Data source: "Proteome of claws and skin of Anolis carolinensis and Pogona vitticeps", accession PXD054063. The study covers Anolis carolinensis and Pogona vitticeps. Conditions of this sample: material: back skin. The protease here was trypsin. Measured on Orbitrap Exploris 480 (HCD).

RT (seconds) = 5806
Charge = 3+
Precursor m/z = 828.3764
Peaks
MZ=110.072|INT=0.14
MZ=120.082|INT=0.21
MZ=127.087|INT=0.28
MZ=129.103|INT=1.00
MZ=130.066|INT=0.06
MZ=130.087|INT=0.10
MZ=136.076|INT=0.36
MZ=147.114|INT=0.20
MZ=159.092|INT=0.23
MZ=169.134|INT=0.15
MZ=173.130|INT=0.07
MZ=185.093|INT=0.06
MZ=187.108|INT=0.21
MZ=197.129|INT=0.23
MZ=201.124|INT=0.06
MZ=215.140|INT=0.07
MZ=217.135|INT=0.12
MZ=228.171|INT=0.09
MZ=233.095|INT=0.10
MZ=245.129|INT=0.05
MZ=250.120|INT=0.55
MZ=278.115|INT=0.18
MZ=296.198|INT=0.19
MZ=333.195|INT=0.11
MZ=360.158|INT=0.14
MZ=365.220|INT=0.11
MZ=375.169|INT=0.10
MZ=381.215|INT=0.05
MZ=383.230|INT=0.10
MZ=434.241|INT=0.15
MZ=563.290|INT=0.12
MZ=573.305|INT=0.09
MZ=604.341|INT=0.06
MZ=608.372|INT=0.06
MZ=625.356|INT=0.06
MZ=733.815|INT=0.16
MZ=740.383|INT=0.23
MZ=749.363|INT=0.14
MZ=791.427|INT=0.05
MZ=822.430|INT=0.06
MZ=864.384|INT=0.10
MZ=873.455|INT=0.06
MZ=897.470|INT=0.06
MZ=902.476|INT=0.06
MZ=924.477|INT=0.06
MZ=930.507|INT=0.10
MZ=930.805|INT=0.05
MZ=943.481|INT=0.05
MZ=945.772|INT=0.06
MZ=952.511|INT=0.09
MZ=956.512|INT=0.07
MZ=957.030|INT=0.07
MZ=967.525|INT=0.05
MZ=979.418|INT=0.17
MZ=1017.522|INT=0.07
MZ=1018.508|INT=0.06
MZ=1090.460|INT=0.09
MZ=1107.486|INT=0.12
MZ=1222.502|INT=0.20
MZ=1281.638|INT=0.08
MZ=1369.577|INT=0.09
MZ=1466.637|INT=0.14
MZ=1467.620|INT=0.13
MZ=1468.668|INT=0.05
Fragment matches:
- 147.11: y1
- 333.20: y2
- 434.24: y3
- 563.29: y4
- 749.36: y5
- 864.38: y6
- 979.42: y7
- 1107.49: y8
- 1222.50: y9
- 1369.58: y10
- 1466.64: y11
- 733.82: y11++
- 278.12: b2
- 375.17: b3
- 573.31: b5
- 902.48: b8
- 129.10: y1-H2O
- 130.09: y1-NH3
- 1090.46: y8-NH3
- 250.12: a2
- 169.13: internal PV-CO
- 173.13: internal SI-CO
- 187.11: internal VS
- 197.13: internal PV
- 201.12: internal SI
- 217.14: internal PF-CO
- 245.13: internal PF
- 296.20: internal PVV
- 360.16: internal DPF
- 383.23: internal PVVS
- 625.36: internal PVVSIE
- 120.08: imm(F)
- 136.08: imm(Y)
- 159.09: imm(W)
Candidate sequences:
  NYPVVSIEDPFDQDDWETWK - 99%
Molecular formula: C114H155N25O38 | Error: +4.4 ppm | Share of listed intensity explained: 70% | Species: Pogona vitticeps | Observed mass: 2482.107 Da